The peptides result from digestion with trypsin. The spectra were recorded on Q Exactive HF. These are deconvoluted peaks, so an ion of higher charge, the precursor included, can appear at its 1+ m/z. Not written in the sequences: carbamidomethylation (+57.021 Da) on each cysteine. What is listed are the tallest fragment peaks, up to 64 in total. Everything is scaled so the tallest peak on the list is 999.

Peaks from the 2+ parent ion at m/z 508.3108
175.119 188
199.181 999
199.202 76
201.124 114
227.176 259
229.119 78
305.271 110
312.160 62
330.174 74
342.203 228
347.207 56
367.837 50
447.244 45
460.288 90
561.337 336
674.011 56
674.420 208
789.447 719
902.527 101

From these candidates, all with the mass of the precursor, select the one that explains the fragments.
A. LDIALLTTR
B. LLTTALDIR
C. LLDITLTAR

Choice C (LLDITLTAR). Matched b and y ions per candidate: 5 for A, 4 for B and 9 for C.

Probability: 99%
Identified fragments:
mz,ion
175.119,y1
199.181,a2
201.124,int. LD-CO
227.176,b2
229.119,int. LD
342.203,b3
347.207,y3
460.288,y4
561.337,y5
674.420,y6
789.447,y7
902.527,y8